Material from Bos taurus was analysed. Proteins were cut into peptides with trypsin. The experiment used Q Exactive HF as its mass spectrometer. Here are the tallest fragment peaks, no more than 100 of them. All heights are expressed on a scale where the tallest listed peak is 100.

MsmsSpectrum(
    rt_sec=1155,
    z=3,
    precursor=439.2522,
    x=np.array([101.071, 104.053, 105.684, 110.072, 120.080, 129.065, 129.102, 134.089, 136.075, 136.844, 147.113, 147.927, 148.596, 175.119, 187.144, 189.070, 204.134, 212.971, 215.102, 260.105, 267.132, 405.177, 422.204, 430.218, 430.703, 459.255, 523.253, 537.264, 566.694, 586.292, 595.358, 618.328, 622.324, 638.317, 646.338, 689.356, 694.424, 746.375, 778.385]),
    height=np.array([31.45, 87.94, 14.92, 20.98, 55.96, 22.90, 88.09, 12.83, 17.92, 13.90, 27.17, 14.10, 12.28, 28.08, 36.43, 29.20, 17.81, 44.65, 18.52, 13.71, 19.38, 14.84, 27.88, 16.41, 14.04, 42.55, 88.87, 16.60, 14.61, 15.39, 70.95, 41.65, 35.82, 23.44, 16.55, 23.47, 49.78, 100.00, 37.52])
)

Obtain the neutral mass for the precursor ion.
Neutral mass = 3 × (m/z − 1.00728) = 1314.735 Da.

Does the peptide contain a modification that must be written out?
Yes. To be listed: oxidation on M11.

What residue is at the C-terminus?
Residue: lysine (K).

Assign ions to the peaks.
y(1) +K 147.113 | y(2) +G 204.134 | y(4) +AM(ox) 422.204 | y(5) +T 523.253 | y(6) +V 622.324 | b(6) 595.358 | b(7) +V 694.424 | y(1)-H2O 129.102 | y(4)-NH3 405.177 | y(5)-CH4SO 459.255 | Imm-Q 101.071 | Imm-M 104.053

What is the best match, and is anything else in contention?
KPIAGQVVTAM(ox)GK (confidence 0.99)

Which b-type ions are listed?
b6 and b7.